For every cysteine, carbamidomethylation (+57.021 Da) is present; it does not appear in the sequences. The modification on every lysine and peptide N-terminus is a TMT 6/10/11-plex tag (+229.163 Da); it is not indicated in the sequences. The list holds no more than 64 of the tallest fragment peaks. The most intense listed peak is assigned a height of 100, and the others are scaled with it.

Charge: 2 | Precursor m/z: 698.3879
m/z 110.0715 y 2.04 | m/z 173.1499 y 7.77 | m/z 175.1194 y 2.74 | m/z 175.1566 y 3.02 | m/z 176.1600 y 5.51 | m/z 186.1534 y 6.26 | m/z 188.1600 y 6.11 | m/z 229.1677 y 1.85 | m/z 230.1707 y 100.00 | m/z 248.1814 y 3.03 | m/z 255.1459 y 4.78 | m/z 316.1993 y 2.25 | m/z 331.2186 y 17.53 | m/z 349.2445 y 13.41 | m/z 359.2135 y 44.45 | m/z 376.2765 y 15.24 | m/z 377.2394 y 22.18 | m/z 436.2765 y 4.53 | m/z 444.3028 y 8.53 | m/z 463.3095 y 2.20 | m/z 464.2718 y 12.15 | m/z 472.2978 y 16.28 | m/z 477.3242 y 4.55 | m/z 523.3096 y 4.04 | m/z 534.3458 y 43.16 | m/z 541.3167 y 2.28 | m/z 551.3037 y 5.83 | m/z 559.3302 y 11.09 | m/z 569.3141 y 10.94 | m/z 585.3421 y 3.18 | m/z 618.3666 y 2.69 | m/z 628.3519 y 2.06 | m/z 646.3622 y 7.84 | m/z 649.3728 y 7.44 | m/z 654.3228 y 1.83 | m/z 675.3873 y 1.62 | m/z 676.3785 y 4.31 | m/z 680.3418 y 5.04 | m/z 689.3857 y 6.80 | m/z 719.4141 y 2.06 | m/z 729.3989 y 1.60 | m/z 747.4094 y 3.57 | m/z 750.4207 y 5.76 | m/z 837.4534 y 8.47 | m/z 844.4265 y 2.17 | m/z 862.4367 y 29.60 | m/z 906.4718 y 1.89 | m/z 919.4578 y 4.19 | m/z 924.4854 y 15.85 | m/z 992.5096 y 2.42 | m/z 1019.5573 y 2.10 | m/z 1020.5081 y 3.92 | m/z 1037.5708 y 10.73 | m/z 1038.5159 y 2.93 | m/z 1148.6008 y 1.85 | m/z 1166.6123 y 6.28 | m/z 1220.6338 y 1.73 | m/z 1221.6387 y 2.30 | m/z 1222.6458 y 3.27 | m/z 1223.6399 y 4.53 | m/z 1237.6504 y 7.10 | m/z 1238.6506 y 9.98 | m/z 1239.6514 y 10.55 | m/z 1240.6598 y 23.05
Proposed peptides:
#1 EISSTDGTK (0.99)
Calculated monoisotopic mass: 1394.7659 Da
Share of listed intensity explained: 65%
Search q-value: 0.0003
Organism: Saccharomyces cerevisiae
Measured neutral mass: 1394.761 Da
Order not shown by the fragments: none
Ion assignments:
m/z 110.0715 y 2.04 label unknown | m/z 173.1499 y 7.77 label unknown | m/z 175.1194 y 2.74 label unknown | m/z 175.1566 y 3.02 label unknown | m/z 176.1600 y 5.51 label unknown | m/z 186.1534 y 6.26 label unknown | m/z 188.1600 y 6.11 label unknown | m/z 229.1677 y 1.85 label unknown | m/z 230.1707 y 100.00 label tag ion | m/z 248.1814 y 3.03 label unknown | m/z 255.1459 y 4.78 label unknown | m/z 316.1993 y 2.25 label unknown | m/z 331.2186 y 17.53 label a1 | m/z 349.2445 y 13.41 label unknown | m/z 359.2135 y 44.45 label b1 | m/z 376.2765 y 15.24 label y1 | m/z 377.2394 y 22.18 label unknown | m/z 436.2765 y 4.53 label unknown | m/z 444.3028 y 8.53 label a2 | m/z 463.3095 y 2.20 label unknown | m/z 464.2718 y 12.15 label unknown | m/z 472.2978 y 16.28 label b2 | m/z 477.3242 y 4.55 label y2 | m/z 523.3096 y 4.04 label unknown | m/z 534.3458 y 43.16 label y3 | m/z 541.3167 y 2.28 label b3-H2O | m/z 551.3037 y 5.83 label unknown | m/z 559.3302 y 11.09 label b3 | m/z 569.3141 y 10.94 label unknown | m/z 585.3421 y 3.18 label unknown | m/z 618.3666 y 2.69 label a4 | m/z 628.3519 y 2.06 label b4-H2O | m/z 646.3622 y 7.84 label b4 | m/z 649.3728 y 7.44 label y4 | m/z 654.3228 y 1.83 label unknown | m/z 675.3873 y 1.62 label unknown | m/z 676.3785 y 4.31 label unknown | m/z 680.3418 y 5.04 label unknown | m/z 689.3857 y 6.80 label parent-H2O^2 | m/z 719.4141 y 2.06 label a5 | m/z 729.3989 y 1.60 label b5-H2O | m/z 747.4094 y 3.57 label b5 | m/z 750.4207 y 5.76 label y5 | m/z 837.4534 y 8.47 label y6 | m/z 844.4265 y 2.17 label b6-H2O | m/z 862.4367 y 29.60 label b6 | m/z 906.4718 y 1.89 label y7-H2O | m/z 919.4578 y 4.19 label b7 | m/z 924.4854 y 15.85 label y7 | m/z 992.5096 y 2.42 label a8 | m/z 1019.5573 y 2.10 label y8-H2O | m/z 1020.5081 y 3.92 label b8 | m/z 1037.5708 y 10.73 label y8 | m/z 1038.5159 y 2.93 label unknown | m/z 1148.6008 y 1.85 label unknown | m/z 1166.6123 y 6.28 label unknown | m/z 1220.6338 y 1.73 label unknown | m/z 1221.6387 y 2.30 label unknown | m/z 1222.6458 y 3.27 label unknown | m/z 1223.6399 y 4.53 label unknown | m/z 1237.6504 y 7.10 label unknown | m/z 1238.6506 y 9.98 label unknown | m/z 1239.6514 y 10.55 label unknown | m/z 1240.6598 y 23.05 label unknown

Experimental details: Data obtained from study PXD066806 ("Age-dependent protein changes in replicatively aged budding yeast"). Taxon: Saccharomyces cerevisiae. Sample details: strain: BY4743 (diploid); material: isolated nuclei. Digest: trypsin. Acquisition instrument: Q Exactive.